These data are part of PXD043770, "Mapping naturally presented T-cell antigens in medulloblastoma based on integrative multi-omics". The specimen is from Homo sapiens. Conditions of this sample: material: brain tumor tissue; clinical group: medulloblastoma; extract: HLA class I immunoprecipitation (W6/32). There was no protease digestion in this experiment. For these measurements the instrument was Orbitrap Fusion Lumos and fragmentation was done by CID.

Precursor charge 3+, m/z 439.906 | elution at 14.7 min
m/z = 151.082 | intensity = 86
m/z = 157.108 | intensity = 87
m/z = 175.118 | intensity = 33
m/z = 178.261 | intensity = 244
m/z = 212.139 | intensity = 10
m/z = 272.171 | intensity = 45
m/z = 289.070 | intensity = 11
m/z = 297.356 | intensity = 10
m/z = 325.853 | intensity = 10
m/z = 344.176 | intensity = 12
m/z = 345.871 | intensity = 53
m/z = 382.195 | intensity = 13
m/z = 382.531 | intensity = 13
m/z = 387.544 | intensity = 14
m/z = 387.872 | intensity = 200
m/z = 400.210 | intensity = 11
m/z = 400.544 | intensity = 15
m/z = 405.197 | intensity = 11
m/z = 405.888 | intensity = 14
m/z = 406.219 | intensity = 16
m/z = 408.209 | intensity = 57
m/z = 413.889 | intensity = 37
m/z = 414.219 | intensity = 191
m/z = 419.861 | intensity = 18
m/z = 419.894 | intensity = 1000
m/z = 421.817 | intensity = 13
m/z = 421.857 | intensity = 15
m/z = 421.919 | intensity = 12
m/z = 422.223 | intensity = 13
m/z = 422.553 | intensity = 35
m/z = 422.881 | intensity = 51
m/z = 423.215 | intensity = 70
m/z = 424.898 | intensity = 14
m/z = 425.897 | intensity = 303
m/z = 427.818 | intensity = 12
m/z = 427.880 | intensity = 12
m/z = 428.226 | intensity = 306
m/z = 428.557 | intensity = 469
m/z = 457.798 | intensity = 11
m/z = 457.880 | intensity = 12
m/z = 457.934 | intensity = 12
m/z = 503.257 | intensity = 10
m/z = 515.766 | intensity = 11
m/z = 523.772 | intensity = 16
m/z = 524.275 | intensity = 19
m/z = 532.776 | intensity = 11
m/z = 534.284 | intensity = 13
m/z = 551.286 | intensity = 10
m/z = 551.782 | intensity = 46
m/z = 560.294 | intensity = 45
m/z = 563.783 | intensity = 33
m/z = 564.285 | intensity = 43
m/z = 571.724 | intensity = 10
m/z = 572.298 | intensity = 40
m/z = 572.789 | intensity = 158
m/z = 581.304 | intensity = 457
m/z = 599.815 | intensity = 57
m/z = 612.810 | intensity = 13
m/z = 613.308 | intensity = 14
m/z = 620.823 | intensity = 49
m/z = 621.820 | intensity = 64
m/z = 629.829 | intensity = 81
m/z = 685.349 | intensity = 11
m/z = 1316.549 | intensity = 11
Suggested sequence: RNHYRRYPR (0.99)
PTMs: none | Elemental formula: C57H88N24O13 | Share of listed intensity explained: 25% | Bonds covered: 4 of 8 | Organism: Homo sapiens | Measured neutral mass: 1316.696 Da | Order not shown by the fragments: N2-H3, Y4-Y7
What each peak is:
157.108: y1-H2O
175.118: y1
272.171: y2
387.872: y8^3
408.209: b3
515.766: y7-NH3^2
523.772: b7^2
524.275: b7^2 M+1
563.783: b8-NH3^2
564.285: b8-NH3^2 M+1
572.298: b8^2
572.789: y8-NH3^2
581.304: y8^2